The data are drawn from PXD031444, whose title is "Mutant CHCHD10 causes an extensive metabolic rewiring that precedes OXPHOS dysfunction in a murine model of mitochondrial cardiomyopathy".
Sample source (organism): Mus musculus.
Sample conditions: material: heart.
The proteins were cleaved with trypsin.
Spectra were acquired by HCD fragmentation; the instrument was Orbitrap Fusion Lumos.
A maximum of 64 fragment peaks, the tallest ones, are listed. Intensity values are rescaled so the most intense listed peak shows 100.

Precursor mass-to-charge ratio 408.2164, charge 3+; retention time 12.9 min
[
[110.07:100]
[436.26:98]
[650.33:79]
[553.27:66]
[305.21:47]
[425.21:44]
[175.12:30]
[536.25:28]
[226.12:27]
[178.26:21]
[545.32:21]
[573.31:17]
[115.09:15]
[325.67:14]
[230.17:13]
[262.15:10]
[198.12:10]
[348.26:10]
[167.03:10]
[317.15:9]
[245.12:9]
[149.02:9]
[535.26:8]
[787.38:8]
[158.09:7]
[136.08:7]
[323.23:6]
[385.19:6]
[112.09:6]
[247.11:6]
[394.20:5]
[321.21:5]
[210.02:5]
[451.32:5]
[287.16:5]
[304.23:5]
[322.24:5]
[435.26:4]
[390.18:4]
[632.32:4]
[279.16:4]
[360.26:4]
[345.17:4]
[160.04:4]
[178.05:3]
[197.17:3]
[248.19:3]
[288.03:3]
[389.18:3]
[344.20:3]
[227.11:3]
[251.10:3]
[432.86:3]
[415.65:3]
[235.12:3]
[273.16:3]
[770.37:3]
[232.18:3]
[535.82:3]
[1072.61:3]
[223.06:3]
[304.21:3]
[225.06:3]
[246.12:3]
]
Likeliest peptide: (tmtpro)-MHPQYSR
Match confidence: 99%
Other contenders: nothing close
Elemental formula: C47[13C]7H84N14[15N]2O14S; Theoretical neutral mass: 1221.6249 Da; Precursor mass error: +2.0 ppm; Explained intensity: 78%; Protein match: Hexokinase-1 (Hk1, P17710); Order not fixed by the main ion series: none
Annotation: H immonium 110.07, b1 436.26, y5 650.33, y4 553.27, tag ion 305.21, y3 425.21, y1 175.12, y4-NH3 536.25, PQ internal 226.12, a2 545.32, b2 573.31, y5²⁺ 325.67, y2 262.15, PQ-CO internal 198.12, y5-NH3²⁺ 317.15, y2-NH3 245.12, y4-H2O 535.26, y6 787.38, y1-NH3 158.09, Y immonium 136.08, y6-H2O²⁺ 385.19, R-NH3 immonium 112.09, y6²⁺ 394.20, b2²⁺ 287.16, y5-H2O 632.32, PQY internal 389.18, YS internal 251.10, HP internal 235.12